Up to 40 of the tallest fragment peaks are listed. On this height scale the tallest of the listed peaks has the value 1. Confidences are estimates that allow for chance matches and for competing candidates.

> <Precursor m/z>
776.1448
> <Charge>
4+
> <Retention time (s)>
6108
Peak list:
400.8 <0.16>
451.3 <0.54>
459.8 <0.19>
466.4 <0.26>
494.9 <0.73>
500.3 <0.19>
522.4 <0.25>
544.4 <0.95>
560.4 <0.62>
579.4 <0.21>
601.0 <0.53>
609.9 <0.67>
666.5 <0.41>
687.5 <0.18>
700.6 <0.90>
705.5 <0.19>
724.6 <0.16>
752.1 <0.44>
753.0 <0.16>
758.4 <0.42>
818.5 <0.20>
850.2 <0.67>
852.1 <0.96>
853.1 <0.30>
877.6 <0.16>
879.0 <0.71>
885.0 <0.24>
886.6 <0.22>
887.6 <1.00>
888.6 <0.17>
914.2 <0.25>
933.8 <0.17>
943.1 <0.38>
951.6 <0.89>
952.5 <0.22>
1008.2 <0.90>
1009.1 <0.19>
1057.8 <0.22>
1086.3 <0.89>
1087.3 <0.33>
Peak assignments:
* 466.4 = b(6)²⁺
* 687.5 = b(4)-H2O
* 705.5 = b(4)
* 724.6 = y(21)³⁺
* 752.1 = y(14)²⁺
* 818.5 = b(5)
* 852.1 = y(16)²⁺
* 887.6 = y(17)²⁺
* 951.6 = y(18)²⁺
* 1008.2 = y(19)²⁺
* 1057.8 = y(20)²⁺
* 1086.3 = y(21)²⁺
First choice: [TMTpro]-DPTSLLGVLQAEADSTSEGLEDAVHSR
Estimated probability: 0.90
Modified residues: a TMTpro tag on the N-terminus; Chemical formula: C124[13C]7H214N34[15N]2O50; Error: +0.5 ppm; Cleavages seen: 9 of 26; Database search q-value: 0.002; Source protein: Inverted formin-2 (INF2, Q27J81); Species: Homo sapiens; Neutral mass: 3100.550 Da

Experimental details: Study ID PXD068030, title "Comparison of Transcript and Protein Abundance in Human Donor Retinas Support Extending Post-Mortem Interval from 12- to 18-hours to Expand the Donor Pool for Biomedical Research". Sample source (organism): Homo sapiens. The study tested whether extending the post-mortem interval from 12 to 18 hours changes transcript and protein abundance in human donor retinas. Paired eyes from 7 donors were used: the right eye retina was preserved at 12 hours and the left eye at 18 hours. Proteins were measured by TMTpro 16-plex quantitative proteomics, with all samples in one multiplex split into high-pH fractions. Experimental condition: material: retina (macular punch inferior to fovea); mixed in multiplex: post-mortem interval 12 h and 18 h, 7 donors; fraction: high pH fraction 23% acetonitrile. Enzymatic digestion was performed using trypsin. MS2 spectra: CID, acquired on Orbitrap Eclipse. Expect fragment mass errors of up to 0.5 m/z.